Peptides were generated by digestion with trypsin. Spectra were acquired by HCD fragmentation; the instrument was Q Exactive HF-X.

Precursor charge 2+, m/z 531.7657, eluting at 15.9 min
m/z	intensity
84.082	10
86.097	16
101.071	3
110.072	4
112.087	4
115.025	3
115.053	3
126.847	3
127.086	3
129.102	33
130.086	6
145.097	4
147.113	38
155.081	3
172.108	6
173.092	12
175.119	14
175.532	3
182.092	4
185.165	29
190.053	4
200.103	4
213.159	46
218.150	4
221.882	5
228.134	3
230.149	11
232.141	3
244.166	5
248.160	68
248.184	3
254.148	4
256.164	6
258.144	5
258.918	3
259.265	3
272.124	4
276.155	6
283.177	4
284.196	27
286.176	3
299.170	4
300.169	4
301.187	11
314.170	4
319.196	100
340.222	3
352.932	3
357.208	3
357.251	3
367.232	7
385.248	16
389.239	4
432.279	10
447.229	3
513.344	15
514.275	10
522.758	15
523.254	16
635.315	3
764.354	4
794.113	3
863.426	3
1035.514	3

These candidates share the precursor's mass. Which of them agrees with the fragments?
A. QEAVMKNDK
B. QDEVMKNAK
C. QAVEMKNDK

Answer: C (QAVEMKNDK).

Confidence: confident, 99%
Matched peaks: 84.082 immonium K-NH3; 101.071 a1; 129.102 y1-H2O; 130.086 y1-NH3; 147.113 y1; 172.108 a2; 182.092 b2-H2O; 200.103 b2; 299.170 b3; 522.758 p-H2O(2+); 523.254 p-NH3(2+); 635.315 y5; 764.354 y6; 863.426 y7